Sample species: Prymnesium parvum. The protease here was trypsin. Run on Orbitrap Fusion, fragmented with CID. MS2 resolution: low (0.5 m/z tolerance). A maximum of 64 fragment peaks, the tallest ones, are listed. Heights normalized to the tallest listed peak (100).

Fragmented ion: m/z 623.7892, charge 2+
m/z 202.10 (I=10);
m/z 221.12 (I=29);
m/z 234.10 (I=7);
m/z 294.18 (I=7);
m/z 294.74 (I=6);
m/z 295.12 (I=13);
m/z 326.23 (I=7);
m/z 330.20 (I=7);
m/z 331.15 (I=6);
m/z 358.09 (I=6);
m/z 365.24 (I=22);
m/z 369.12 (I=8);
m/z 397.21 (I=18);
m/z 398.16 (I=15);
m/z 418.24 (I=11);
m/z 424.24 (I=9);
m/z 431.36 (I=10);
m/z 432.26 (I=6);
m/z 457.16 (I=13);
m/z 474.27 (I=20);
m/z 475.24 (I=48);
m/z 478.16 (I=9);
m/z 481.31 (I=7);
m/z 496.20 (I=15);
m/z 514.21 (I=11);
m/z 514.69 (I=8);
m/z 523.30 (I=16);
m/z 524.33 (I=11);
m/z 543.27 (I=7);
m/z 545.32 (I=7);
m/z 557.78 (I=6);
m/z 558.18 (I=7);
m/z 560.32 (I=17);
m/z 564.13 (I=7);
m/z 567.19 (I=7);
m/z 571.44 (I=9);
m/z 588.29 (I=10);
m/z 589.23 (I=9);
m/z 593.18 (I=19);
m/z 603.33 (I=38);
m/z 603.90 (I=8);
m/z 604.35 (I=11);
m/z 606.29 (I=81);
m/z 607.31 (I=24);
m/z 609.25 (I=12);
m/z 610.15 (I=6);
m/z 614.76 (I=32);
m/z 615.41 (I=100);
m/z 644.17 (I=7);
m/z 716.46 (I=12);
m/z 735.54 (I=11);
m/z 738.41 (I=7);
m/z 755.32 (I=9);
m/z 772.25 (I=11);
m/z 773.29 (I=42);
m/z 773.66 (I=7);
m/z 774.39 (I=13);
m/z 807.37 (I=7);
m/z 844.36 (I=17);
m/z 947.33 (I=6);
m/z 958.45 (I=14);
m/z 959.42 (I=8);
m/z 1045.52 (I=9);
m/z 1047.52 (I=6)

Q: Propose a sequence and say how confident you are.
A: NSSNAGLQGGGER
P(correct): 99%

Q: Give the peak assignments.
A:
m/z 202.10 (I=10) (b2);
m/z 221.12 (I=29) (?);
m/z 234.10 (I=7) (?);
m/z 294.18 (I=7) (?);
m/z 294.74 (I=6) (?);
m/z 295.12 (I=13) (?);
m/z 326.23 (I=7) (?);
m/z 330.20 (I=7) (?);
m/z 331.15 (I=6) (?);
m/z 358.09 (I=6) (?);
m/z 365.24 (I=22) (?);
m/z 369.12 (I=8) (?);
m/z 397.21 (I=18) (?);
m/z 398.16 (I=15) (?);
m/z 418.24 (I=11) (y4);
m/z 424.24 (I=9) (?);
m/z 431.36 (I=10) (?);
m/z 432.26 (I=6) (?);
m/z 457.16 (I=13) (b5-NH3 or y5-H2O);
m/z 474.27 (I=20) (b5);
m/z 475.24 (I=48) (y5);
m/z 478.16 (I=9) (?);
m/z 481.31 (I=7) (?);
m/z 496.20 (I=15) (?);
m/z 514.21 (I=11) (b6-NH3 or y11-H2O^2);
m/z 514.69 (I=8) (?);
m/z 523.30 (I=16) (y11^2);
m/z 524.33 (I=11) (?);
m/z 543.27 (I=7) (?);
m/z 545.32 (I=7) (?);
m/z 557.78 (I=6) (?);
m/z 558.18 (I=7) (?);
m/z 560.32 (I=17) (?);
m/z 564.13 (I=7) (?);
m/z 567.19 (I=7) (?);
m/z 571.44 (I=9) (?);
m/z 588.29 (I=10) (?);
m/z 589.23 (I=9) (?);
m/z 593.18 (I=19) (?);
m/z 603.33 (I=38) (y6);
m/z 603.90 (I=8) (?);
m/z 604.35 (I=11) (?);
m/z 606.29 (I=81) (?);
m/z 607.31 (I=24) (?);
m/z 609.25 (I=12) (?);
m/z 610.15 (I=6) (?);
m/z 614.76 (I=32) (precursor-H2O^2);
m/z 615.41 (I=100) (?);
m/z 644.17 (I=7) (b7);
m/z 716.46 (I=12) (y7);
m/z 735.54 (I=11) (?);
m/z 738.41 (I=7) (?);
m/z 755.32 (I=9) (b8-NH3 or y8-H2O);
m/z 772.25 (I=11) (b8);
m/z 773.29 (I=42) (y8);
m/z 773.66 (I=7) (?);
m/z 774.39 (I=13) (?);
m/z 807.37 (I=7) (?);
m/z 844.36 (I=17) (y9);
m/z 947.33 (I=6) (?);
m/z 958.45 (I=14) (y10);
m/z 959.42 (I=8) (y10 isotope);
m/z 1045.52 (I=9) (y11);
m/z 1047.52 (I=6) (?)

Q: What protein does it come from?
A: Uncharacterized protein (AB1Y20_005116, A0AB34J3Q2), residues 199 to 211.

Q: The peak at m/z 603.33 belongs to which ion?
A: That peak, m/z 603.33, is y6: the last 6 residues (QGGGER), charge 1+.

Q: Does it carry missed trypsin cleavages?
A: Count: 0.